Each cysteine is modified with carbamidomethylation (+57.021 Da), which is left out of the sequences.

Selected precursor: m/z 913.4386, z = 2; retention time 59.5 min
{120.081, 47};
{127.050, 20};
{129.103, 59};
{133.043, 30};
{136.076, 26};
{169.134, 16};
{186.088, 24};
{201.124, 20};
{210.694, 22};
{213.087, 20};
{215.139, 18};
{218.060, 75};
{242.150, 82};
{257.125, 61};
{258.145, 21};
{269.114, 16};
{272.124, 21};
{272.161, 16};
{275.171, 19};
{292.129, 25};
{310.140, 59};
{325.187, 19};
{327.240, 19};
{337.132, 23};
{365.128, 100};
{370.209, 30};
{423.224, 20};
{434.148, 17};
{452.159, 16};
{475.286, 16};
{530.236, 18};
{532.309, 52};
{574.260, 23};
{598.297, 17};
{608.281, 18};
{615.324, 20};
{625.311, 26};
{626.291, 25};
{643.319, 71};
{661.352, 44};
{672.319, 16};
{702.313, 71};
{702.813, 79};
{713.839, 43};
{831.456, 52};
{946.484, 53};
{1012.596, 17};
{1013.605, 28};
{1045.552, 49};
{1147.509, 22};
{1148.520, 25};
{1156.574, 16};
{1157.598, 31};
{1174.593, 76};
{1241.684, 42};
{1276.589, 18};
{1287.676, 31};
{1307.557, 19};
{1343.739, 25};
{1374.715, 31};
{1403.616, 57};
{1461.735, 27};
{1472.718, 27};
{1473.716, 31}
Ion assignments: 275.171 y2; 475.286 y4; 532.309 y5; 661.352 y6; 831.456 y8; 946.484 y9; 1045.552 y10; 1174.593 y11; 1287.676 y12; 1374.715 y13; 1461.735 y14; 218.060 b2; 365.128 b3; 452.159 b4; 129.103 y1-H2O; 258.145 y2-NH3; 1156.574 y11-H2O; 434.148 b4-H2O; 1147.509 b11-H2O; 133.043 a1; 337.132 a3; 272.124 internal VDG; 292.129 internal GFS; 120.081 imm(F); 1148.520 b11-H2O isotope
Sequence: CGFSSIEVDGIEGSLQK
Posterior probability: 99%
Calculated monoisotopic mass: 1824.8564 Da; Matched intensity: 44%; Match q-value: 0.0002; Source protein: Uncharacterized protein LOC116295095 (LOC116295095, A0A6P8I1A2); Position in protein: 847-863; Measured neutral mass: 1824.863 Da

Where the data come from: Sample origin: Actinia fragacea. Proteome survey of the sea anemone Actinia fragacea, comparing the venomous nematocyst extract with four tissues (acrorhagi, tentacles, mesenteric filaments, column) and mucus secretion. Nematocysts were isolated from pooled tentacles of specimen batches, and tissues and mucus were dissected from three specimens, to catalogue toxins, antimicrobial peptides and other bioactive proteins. Sample details: extract: SDT buffer protein extract, trypsin digest. Digest: trypsin. Mass spectrometer Q Exactive HF, fragmentation HCD.